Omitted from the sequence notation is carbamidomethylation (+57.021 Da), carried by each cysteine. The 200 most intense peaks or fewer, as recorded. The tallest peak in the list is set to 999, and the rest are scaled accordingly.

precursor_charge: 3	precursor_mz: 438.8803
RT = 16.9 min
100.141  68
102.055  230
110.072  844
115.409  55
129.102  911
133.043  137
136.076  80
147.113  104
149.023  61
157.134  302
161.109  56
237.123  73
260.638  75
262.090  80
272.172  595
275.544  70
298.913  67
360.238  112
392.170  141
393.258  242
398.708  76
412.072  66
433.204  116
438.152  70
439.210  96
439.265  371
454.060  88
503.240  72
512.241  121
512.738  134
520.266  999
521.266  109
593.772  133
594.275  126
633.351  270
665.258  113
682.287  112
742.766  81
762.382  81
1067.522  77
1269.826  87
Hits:
- KYTCEICGRK | 0.60
- KYECTICGRK | 0.40
The evidence is split between these peptides.
Ion assignments (best match): {"102.055": "E immonium", "129.102": "y1-H2O", "133.043": "C(cam) immonium", "136.076": "Y immonium", "147.113": "y1", "260.638": "y4++", "360.238": "y3", "433.204": "prec-NH3+++", "503.240": "y4-NH3", "512.241": "y8++", "512.738": "y8++ 13C", "520.266": "y4", "521.266": "y4 13C", "593.772": "y9++", "594.275": "y9++ 13C", "633.351": "y5", "665.258": "b5-NH3", "682.287": "b5"}

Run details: This sample is of Homo sapiens origin. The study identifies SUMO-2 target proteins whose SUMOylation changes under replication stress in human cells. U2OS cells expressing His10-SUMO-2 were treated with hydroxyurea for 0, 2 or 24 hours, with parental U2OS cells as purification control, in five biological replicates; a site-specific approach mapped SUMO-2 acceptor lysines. Recorded for this sample: strain: U2OS; extract: His10-SUMO-2 conjugate purification (denaturing). Protease: trypsin. Fragmentation: HCD.